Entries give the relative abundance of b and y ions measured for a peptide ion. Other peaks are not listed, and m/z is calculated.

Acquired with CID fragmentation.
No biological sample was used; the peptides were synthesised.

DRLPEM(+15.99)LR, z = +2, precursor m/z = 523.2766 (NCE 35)
272.135 3 b2
435.238 6 y3
465.763 100 y7²⁺
482.272 3 b4
611.315 9 b5
661.334 9 y5
774.418 6 y6
871.434 3 b7

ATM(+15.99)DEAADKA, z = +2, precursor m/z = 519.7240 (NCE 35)
173.092 10 b2
218.150 33 y2
302.650 7 y6²⁺
333.177 33 y3
404.214 20 y4
433.682 63 y8²⁺
435.154 17 b4
475.251 100 y5
484.205 60 y9²⁺
564.197 27 b5
604.294 13 y6
635.234 37 b6
706.271 50 b7
719.321 53 y7
821.298 73 b8
866.356 80 y8

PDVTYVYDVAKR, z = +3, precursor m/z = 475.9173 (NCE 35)
175.119 6 y1
187.629 2 y3²⁺
213.087 22 b2
237.163 9 y4²⁺
294.677 5 y5²⁺
303.214 4 y2
312.155 10 b3
374.251 21 y3
376.208 25 y6²⁺
413.203 6 b4
425.743 13 y7²⁺
507.274 17 y8²⁺
557.798 71 y9²⁺
576.266 13 b5
588.346 27 y5
607.332 100 y10²⁺
664.846 94 y11²⁺
675.335 21 b6
751.410 24 y6
838.398 2 b7
850.478 5 y7
953.425 7 b8
1013.541 2 y8

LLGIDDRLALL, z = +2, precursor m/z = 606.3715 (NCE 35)
227.175 12 b2
245.186 15 y2
284.197 6 b3
316.223 5 y3
397.281 8 b4
408.235 1 y7²⁺
429.307 5 y4
448.764 2 b8²⁺
464.777 2 y8²⁺
484.282 65 b9²⁺
493.287 12 y9²⁺
512.308 35 b5
540.824 100 b10²⁺
549.830 28 y10²⁺
585.408 10 y5
627.335 3 b6
700.435 14 y6
783.436 11 b7
815.462 45 y7
896.520 18 b8
928.546 9 y8
967.557 77 b9
985.568 67 y9
1080.641 16 b10
1098.652 3 y10

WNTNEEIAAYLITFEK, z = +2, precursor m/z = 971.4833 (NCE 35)
301.130 4 b2
402.177 3 b3
423.224 13 y3
516.220 3 b4
524.271 45 y4
528.292 2 y9²⁺
584.834 1 y10²⁺
637.356 25 y5
645.263 8 b5
649.356 2 y11²⁺
750.440 41 y6
770.898 1 y13²⁺
774.305 9 b6
821.422 6 y14²⁺
878.444 3 y15²⁺
887.389 17 b7
913.503 54 y7
958.427 9 b8
984.540 52 y8
1029.464 8 b9
1055.577 100 y9
1168.661 43 y10
1192.527 13 b10
1297.704 40 y11
1305.611 10 b11
1418.695 18 b12
1426.746 12 y12
1519.743 4 b13
1540.789 12 y13
1641.837 22 y14
1666.811 2 b14
1795.854 3 b15

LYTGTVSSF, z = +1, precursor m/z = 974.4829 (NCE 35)
340.150 2 y3
378.202 7 b3
435.224 2 b4
439.219 5 y4
536.271 14 b5
540.266 7 y5
597.288 14 y6
635.340 98 b6
698.336 100 y7
722.372 23 b7
809.404 41 b8
861.399 2 y8

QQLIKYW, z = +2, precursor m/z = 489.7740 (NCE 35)
205.097 71 y1
306.197 7 b5²⁺
368.160 36 y2
387.729 21 b6²⁺
425.745 7 y6²⁺
483.293 36 b4
496.255 100 y3
609.340 29 y4
722.424 29 y5
774.451 43 b6

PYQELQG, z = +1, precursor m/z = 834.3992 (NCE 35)
261.123 3 b2
389.182 31 b3
446.225 2 y4
518.225 37 b4
574.283 5 y5
631.309 83 b5
737.346 1 y6
759.367 100 b6

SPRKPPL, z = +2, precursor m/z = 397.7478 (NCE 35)
185.092 1 b2
229.155 28 y2
283.674 22 b5²⁺
305.705 4 y5²⁺
326.207 64 y3
332.200 37 b6²⁺
341.193 100 b3
354.232 13 y6²⁺
454.302 4 y4
469.288 61 b4
566.341 13 b5
610.404 2 y5

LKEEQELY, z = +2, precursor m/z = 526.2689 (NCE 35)
182.081 36 y1
242.186 7 b2
295.165 8 y2
371.229 3 b3
379.190 1 b6²⁺
424.208 5 y3
435.732 21 b7²⁺
500.271 6 b4
552.266 4 y4
628.330 11 b5
757.373 15 b6
810.352 12 y6
870.457 100 b7

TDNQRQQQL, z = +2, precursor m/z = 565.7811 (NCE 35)
260.160 8 y2
331.125 9 b3
372.175 2 b6²⁺
400.722 2 y6²⁺
436.204 11 b7²⁺
457.744 11 y7²⁺
459.183 5 b4
500.234 100 b8²⁺
515.257 20 y8²⁺
516.278 13 y4
615.284 10 b5
672.379 13 y5
743.343 10 b6
800.437 11 y6
871.402 21 b7
914.480 3 y7